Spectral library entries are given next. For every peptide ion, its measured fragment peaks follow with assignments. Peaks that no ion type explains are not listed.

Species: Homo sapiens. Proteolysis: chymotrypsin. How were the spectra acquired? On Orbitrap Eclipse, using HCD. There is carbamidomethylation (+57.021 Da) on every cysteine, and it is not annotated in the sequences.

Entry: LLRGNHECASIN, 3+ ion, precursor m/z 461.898
133.042 / 7 (imm C(cam))
133.060 / 91 (y1)
229.118 / 8 (y2-NH3)
346.204 / 30 (b6++)
402.215 / 7 (b7-NH3++)
410.725 / 73 (b7++)
481.736 / 8 (b8-H2O++)
482.232 / 11 (b8-NH3++)
490.741 / 99 (b8++)
526.260 / 38 (b9++)
554.344 / 10 (b5)
560.771 / 100 (b10-H2O++)
569.777 / 38 (b10++)
663.402 / 8 (a6)
691.400 / 48 (b6)
792.445 / 9 (a7)
820.442 / 33 (b7)
1120.532 / 8 (b10-H2O)
How sure: confident

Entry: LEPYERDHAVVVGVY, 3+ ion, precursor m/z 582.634
136.075 / 76 (imm Y)
182.081 / 94 (y1)
215.139 / 31 (a2)
243.134 / 31 (b2)
520.744 / 22 (b8++)
556.263 / 100 (b9++)
596.794 / 8 (b10-H2O++)
605.798 / 97 (b10++)
655.331 / 30 (b11++)
733.377 / 9 (b13++)
798.356 / 8 (PYERDH internal)
1111.517 / 8 (b9)
1210.586 / 7 (b10)
How sure: confident